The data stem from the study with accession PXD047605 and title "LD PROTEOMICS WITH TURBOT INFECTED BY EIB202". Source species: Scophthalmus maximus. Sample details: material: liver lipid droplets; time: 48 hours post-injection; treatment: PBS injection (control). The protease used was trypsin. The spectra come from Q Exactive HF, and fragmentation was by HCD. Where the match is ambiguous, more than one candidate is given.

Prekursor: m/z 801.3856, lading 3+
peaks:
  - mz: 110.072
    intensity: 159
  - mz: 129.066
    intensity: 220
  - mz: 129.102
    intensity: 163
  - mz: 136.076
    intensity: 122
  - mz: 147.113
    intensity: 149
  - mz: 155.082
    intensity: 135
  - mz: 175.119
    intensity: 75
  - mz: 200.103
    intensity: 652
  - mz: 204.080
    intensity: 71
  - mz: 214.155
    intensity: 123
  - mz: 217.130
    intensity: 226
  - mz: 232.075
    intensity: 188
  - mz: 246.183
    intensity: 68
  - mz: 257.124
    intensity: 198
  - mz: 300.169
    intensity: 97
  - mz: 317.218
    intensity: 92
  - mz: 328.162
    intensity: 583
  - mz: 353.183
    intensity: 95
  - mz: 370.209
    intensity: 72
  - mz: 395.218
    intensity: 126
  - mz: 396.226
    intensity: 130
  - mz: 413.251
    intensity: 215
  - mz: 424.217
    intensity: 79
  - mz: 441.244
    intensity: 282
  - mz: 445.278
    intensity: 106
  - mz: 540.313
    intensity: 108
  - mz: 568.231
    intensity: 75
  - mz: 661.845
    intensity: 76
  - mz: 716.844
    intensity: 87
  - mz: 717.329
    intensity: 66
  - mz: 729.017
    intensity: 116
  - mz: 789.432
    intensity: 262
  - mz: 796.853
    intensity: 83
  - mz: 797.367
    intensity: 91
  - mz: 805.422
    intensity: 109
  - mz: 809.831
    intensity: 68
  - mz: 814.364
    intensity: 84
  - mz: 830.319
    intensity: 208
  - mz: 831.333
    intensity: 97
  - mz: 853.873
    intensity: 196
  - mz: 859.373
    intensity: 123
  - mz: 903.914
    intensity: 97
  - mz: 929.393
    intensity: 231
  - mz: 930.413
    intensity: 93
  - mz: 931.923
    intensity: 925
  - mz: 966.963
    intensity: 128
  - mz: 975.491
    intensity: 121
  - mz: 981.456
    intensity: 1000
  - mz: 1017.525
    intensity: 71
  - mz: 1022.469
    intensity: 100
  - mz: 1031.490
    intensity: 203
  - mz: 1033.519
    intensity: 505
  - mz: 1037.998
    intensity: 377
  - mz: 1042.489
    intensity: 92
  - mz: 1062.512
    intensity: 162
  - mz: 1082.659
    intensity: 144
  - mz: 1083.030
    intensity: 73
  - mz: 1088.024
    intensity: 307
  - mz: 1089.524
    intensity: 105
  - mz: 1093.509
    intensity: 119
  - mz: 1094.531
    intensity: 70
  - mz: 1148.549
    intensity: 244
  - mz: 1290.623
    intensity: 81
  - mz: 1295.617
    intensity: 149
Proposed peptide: AGAQIVGVNC[Carbamidomethyl]HFDPMTC[Carbamidomethyl]VQAVK [0.99]
Mods: carbamidomethylation on C10 and carbamidomethylation on C17
Theoretical neutral mass: 2401.1341 Da
Precursor error: +0.4 ppm
Measured neutral mass: 2401.135 Da
Order taken from the database: A1-G2, G7-V8, P14-M15, T16-V18
Fragment ions: 981.456 = y17(2+), 931.923 = y16(2+), 200.103 = b3, 328.162 = b4, 1033.519 = y9, 1037.998 = y18(2+), 441.244 = b5, 1148.549 = y10, 129.066 = b2, 413.251 = a5, 257.124 = internal GAQ, 853.873 = y14(2+), 129.102 = y1-H2O, 110.072 = immonium H, 1295.617 = y11, 147.113 = y1, 1093.509 = y19-NH3(2+), 805.422 = y7, 540.313 = b6, 445.278 = y4, 1089.524 = b11-H2O, 300.169 = a4, 317.218 = y3, 716.844 = y12(2+), 796.853 = y13(2+), 424.217 = b5-NH3, 370.209 = internal GAQI, 246.183 = y2